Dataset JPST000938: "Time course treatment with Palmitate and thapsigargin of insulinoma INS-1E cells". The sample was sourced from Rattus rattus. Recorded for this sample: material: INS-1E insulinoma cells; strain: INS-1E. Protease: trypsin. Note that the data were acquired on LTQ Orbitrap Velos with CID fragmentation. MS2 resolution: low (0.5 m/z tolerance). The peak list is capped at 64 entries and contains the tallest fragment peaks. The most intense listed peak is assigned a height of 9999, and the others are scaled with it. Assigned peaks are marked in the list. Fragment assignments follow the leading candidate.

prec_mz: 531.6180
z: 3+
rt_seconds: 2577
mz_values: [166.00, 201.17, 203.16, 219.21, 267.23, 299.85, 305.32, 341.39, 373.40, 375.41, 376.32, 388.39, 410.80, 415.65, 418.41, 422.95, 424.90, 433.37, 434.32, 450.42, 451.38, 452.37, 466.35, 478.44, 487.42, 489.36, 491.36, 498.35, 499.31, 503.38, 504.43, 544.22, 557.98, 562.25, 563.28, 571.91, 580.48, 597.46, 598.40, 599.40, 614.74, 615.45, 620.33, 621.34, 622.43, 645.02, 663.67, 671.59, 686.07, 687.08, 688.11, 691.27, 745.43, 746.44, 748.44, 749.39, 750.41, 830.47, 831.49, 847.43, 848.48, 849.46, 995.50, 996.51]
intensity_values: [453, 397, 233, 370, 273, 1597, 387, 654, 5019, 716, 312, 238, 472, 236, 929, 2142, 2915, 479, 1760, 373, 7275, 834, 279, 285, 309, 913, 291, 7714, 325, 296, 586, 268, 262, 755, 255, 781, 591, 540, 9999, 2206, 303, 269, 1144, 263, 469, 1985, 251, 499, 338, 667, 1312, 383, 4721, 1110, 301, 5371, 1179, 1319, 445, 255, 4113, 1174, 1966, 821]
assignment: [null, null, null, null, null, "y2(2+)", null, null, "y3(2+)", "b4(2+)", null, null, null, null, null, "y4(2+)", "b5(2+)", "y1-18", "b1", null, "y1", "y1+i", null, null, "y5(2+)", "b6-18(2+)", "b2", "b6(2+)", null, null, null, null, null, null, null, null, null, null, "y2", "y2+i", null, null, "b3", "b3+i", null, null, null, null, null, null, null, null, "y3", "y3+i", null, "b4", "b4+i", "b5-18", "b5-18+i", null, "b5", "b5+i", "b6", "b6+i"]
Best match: (itraq8)-EGEEVM(ox)FK(itraq8)
Estimated probability: 0.99
Modifications: an iTRAQ 8-plex tag on the N-terminus, oxidation on M6 and an iTRAQ 8-plex tag on K8
Precursor error: -3.5 ppm
Intensity explained: 79%
Cleavages seen: 7 of 7
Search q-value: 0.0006
Neutral mass: 1591.832 Da